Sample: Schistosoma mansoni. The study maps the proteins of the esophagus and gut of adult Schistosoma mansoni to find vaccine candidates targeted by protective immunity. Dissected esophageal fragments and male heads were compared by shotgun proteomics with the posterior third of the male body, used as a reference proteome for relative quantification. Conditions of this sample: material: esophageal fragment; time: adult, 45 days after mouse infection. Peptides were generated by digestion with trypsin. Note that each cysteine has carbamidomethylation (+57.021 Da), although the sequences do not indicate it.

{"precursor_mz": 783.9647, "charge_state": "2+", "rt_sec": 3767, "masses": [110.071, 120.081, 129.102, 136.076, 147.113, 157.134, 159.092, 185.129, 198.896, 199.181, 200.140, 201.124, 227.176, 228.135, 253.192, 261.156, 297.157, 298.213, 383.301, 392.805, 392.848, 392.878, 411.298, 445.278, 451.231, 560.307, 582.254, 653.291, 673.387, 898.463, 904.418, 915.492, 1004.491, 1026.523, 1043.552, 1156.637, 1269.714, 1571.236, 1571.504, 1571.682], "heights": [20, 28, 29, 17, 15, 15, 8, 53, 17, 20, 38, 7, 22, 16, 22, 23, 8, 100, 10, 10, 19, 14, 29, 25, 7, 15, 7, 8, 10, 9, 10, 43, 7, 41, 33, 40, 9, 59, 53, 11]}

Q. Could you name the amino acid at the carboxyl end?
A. The residue is lysine (K).

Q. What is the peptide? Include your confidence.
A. LALLIQNQLDAINK
Confidence in the match: 99%

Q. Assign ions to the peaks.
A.
298.213,b3
185.129,b2
915.492,y8
1026.523,y9-NH3
1156.637,y10
200.140,int(IN-CO)
1043.552,y9
129.102,y1-H2O
411.298,b4
445.278,y4
261.156,y2
227.176,int(LL)
199.181,int(LL-CO)
228.135,int(IN)
147.113,y1
560.307,y5
157.134,a2
383.301,a4
673.387,y6
898.463,y8-NH3
1269.714,y11

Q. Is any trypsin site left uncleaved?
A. None present.

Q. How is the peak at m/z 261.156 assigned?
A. That's y2 at m/z 261.156, in other words the last 2 residues (NK), charge 1+.

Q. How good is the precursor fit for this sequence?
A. Since the calculated m/z is 783.9643, the error works out to +0.5 ppm.